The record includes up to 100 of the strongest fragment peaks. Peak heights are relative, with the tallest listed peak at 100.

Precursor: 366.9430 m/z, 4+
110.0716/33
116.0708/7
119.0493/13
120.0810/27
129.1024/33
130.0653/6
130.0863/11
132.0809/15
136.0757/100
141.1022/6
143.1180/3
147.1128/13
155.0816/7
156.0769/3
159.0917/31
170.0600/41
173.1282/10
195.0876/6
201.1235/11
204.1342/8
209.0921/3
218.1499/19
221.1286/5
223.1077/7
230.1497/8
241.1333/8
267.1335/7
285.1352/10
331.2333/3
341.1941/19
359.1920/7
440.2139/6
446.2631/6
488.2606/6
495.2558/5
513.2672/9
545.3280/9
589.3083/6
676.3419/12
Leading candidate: TKEPGIYSTFHGK [99%]
Precursor mass error: +1.4 ppm; Matched intensity: 60%; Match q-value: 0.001; Protein match: Lipocalin 13 (Obp2a, A6JTA2); Residues: 89-101; Species: Rattus norvegicus; Neutral mass: 1463.743 Da
What each peak is: {"110.0716": "immonium H", "120.0810": "immonium F", "129.1024": "y1-H2O", "130.0863": "y1-NH3", "136.0757": "immonium Y", "147.1128": "y1", "155.0816": "int PG", "195.0876": "int HG", "204.1342": "y2", "230.1497": "b2", "285.1352": "int FH", "341.1941": "y3", "359.1920": "b3", "440.2139": "b12³⁺", "488.2606": "y4", "495.2558": "b5-H2O", "513.2672": "b5", "589.3083": "y5", "676.3419": "y6"}

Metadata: The sample comes from Rattus norvegicus. Proteins were cut into peptides with trypsin.